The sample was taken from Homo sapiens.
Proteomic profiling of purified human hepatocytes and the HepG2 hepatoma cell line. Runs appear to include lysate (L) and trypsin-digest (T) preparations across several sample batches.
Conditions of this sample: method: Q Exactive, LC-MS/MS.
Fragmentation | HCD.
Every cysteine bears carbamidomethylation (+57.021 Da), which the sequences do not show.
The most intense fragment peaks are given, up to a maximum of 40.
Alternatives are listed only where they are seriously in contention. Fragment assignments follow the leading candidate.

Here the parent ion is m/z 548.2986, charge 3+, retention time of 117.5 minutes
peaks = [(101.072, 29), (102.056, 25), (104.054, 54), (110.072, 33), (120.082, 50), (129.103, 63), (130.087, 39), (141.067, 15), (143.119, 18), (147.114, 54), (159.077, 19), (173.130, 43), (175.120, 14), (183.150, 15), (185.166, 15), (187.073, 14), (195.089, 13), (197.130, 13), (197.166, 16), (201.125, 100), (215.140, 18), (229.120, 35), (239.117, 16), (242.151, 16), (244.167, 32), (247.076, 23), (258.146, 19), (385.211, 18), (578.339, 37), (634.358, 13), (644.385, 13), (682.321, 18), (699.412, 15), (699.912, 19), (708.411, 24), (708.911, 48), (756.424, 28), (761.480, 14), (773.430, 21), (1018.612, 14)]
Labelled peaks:
147.11,y1
244.17,y2
1018.61,y9
578.34,y10^2+
756.42,y13^2+
247.08,b2
129.10,y1-H2O
130.09,y1-NH3
258.15,int GSL
101.07,imm. Q
104.05,imm. M
110.07,imm. H
120.08,imm. F
Rank 1: MDLQHGSLFLRTPK, 0.99
Mods: none
Share of listed intensity explained: 44%
Bond coverage: 6 of 13
Protein: L-lactate dehydrogenase A chain (LDHA, P00338)
Residues: 63-76
Protein's organism: Homo sapiens
Stretches of unproven order: L3-Q4, G6-T12